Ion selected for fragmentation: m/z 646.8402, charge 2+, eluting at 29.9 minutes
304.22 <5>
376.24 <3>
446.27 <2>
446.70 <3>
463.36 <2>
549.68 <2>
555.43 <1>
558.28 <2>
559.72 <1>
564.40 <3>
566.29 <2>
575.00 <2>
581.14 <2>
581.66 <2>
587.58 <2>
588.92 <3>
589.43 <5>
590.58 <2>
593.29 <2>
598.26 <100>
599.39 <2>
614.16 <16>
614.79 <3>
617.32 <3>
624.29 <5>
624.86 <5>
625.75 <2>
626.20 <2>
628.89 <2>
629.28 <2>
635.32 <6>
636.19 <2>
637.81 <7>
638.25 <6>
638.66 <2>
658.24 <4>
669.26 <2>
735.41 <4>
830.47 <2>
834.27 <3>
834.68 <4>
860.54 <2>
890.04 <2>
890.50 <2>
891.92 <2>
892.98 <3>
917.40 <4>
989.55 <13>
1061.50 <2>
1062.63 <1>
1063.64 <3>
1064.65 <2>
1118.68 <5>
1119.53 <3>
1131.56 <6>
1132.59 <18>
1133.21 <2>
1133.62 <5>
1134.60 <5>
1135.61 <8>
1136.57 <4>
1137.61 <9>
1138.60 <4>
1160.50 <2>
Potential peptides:
1. [TMTpro]-ASTAPGAEER | 90%
PTMs: a TMTpro tag on the N-terminus
Calculated monoisotopic mass: 1291.6693 Da
Precursor error: -2.7 ppm
Intensity explained: 17%
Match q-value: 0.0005
Measured neutral mass: 1291.666 Da
Stretches of unproven order: S2-T3, P5-E8
Fragment matches: y2 at 304.22 | y6 at 658.24 | y9 at 917.40 | b1 at 376.24 | b3 at 564.40 | b4 at 635.32 | b8 at 989.55 | b9 at 1118.68 | b4-18 at 617.32 | precursor-18^2+ at 637.81 | b4 isotope at 636.19 | b9 isotope at 1119.53

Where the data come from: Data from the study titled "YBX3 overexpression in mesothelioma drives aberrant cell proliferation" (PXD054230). Sampled organism(s): Homo sapiens. Sample details: material: cultured cells; mixed conditions: mesothelioma patient-derived cell lines 7T, 8T, 13T and healthy primary control cells. Peptides were generated by digestion with trypsin. Fragmentation was carried out by CID, with Orbitrap Fusion Lumos as the instrument. Fragment tolerance: 0.5 m/z.